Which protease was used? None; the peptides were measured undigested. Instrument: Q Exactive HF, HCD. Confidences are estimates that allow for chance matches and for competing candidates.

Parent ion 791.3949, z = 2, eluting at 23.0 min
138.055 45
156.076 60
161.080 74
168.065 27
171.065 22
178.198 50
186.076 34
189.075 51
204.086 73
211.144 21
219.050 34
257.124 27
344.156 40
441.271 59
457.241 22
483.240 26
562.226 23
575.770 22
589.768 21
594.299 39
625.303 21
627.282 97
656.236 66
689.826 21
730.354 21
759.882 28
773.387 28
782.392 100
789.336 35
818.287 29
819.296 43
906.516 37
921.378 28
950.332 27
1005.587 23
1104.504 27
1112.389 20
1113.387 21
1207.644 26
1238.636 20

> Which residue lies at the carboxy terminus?
Histidine, symbol H.

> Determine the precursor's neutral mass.
1580.775 Da [(m/z − 1.00728) × 2].

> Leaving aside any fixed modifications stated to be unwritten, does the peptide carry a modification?
None.

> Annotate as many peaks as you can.
  156.08 y1
  257.12 y2
  344.16 y3
  457.24 y4
  594.30 y5
  782.39 precursor-18^2
  906.52 y8
  1005.59 y9
  1207.64 y11
  1238.64 b12

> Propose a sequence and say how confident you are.
EGSTSDVAKIHLSTH
Probability: 0.99

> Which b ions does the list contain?
b12.

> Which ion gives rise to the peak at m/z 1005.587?
Peak at m/z 1005.587, assigned y9: the last 9 residues (VAKIHLSTH), charge 1+.